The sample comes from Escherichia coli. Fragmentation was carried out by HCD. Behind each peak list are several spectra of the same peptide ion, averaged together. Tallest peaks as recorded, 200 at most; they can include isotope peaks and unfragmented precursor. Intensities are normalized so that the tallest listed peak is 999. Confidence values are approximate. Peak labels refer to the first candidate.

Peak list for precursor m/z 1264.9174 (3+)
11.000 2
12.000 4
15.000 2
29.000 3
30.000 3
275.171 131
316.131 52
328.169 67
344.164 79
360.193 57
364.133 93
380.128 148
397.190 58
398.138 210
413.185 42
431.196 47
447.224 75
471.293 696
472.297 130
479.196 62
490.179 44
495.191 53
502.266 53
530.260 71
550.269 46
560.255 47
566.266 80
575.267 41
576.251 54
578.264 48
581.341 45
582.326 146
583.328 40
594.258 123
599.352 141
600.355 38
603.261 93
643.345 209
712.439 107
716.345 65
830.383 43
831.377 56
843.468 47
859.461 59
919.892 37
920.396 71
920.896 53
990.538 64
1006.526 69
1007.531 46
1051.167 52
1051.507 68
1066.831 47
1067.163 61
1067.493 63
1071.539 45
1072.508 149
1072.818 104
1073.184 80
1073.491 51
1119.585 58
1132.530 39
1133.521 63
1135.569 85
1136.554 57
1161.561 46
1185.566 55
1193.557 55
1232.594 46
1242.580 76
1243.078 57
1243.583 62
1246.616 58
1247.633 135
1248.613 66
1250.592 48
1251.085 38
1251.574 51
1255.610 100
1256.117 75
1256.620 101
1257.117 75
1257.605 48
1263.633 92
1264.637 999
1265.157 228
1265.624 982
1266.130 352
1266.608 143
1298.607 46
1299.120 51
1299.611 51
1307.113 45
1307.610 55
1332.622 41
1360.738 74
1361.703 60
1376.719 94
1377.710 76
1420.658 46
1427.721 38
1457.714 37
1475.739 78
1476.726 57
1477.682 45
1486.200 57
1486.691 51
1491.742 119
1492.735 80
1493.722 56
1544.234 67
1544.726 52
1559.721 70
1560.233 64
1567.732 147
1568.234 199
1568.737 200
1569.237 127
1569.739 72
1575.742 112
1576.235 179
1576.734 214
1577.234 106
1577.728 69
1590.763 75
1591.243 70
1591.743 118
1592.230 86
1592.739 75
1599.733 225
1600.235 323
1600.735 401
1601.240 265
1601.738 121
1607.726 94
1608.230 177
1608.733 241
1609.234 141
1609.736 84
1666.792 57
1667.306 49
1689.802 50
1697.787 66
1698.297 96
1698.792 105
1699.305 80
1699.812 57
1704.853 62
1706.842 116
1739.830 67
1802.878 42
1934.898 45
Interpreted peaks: 275.171 y(3), 471.293 y(5), 599.352 y(6), 712.439 y(7), 859.461 y(8), 1006.526 y(9), 1135.569 y(10), 1376.719 y(12), 1491.742 y(13), 1704.853 y(15), 1934.898 y(17), 1136.554 y(20)²⁺, 1193.557 y(22)²⁺, 1250.592 y(23)²⁺, 1307.113 y(24)²⁺, 1420.658 y(26)²⁺, 1486.200 y(27)²⁺, 1132.530 y(31)³⁺, 398.138 b(3), 495.191 b(4), 594.258 b(5), 582.326 y(6)-NH3, 1246.616 y(11)-NH3, 1802.878 y(16)-NH3, 1161.561 y(22)-CH4SO²⁺, 1298.607 y(24)-NH3²⁺, 1477.682 y(27)-NH3²⁺, 1591.243 y(29)-H2O²⁺, 1689.802 y(31)-NH3²⁺, 380.128 b(3)-H2O, 431.196 b(4)-CH4SO, 530.260 b(5)-CH4SO, 576.251 b(5)-H2O, 566.266 a(5), 1243.583 parent-CH4SO³⁺, 328.169 VPM internal, 344.164 M[Oxidation]PV internal, 472.297 y(5) M+1, 583.328 y(6)-NH3 M+1, 600.355 y(6) M+1, 1007.531 y(9) M+1, 1251.085 y(23)²⁺ M+1, 1251.574 y(23)²⁺ M+2, 1299.120 y(24)-NH3²⁺ M+1, 1299.611 y(24)-NH3²⁺ M+2, 1307.610 y(24)²⁺ M+1, 1377.710 y(12) M+1, 1486.691 y(27)²⁺ M+1, 1492.735 y(13) M+1, 1493.722 y(13) M+2, 1591.743 y(29)-H2O²⁺ M+1, 1592.230 y(29)-H2O²⁺ M+2, 1592.739 y(29)-H2O²⁺ M+3
ID: YSM[Oxidation]PVPMMNIINGGEHADN[Deamidated]NVDIQEFM[Oxidation]IQPVGAK
Est. probability: 75%
Also possible: YSMPVPM[Oxidation]MNIINGGEHADN[Deamidated]NVDIQEFM[Oxidation]IQPVGAK, 5%; YSMPVPM[Oxidation]MNIIN[Deamidated]GGEHADNNVDIQEFM[Oxidation]IQPVGAK, 5%
The doubt is over which residue is modified.
Taxon: Escherichia coli